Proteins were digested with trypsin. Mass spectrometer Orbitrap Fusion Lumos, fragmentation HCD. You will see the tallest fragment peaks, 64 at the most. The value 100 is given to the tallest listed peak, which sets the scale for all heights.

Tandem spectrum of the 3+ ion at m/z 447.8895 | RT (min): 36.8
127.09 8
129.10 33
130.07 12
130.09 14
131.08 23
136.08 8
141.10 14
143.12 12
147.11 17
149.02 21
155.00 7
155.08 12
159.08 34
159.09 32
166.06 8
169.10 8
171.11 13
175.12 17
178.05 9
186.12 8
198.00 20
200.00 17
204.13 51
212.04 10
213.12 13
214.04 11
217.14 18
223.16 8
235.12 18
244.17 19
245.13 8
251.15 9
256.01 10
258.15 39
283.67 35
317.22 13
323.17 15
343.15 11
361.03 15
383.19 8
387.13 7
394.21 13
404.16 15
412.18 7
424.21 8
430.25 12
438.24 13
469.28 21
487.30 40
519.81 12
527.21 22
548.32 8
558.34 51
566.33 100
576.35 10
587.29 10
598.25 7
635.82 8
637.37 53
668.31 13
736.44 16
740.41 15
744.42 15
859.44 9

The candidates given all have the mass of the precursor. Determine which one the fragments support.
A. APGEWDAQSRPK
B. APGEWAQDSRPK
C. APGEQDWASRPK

Option C, APGEQDWASRPK.

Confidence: 99%
Interpreted peaks:
129.10 y1-H2O
130.09 y1-NH3
141.10 a2
147.11 y1
159.09 imm W
169.10 b2
244.17 y2
412.18 internal-PGEQ
424.21 y11^3
487.30 y4
527.21 internal-PGEQD
558.34 y5
587.29 y10^2
598.25 b6
635.82 y11^2
744.42 y6
859.44 y7
Probable co-eluting peptide: SAVAPPGAPK (2+, m/z 447.76): b2 159.08, b3 258.15, y5 469.28, y6 566.33, y7 637.37, y8 736.44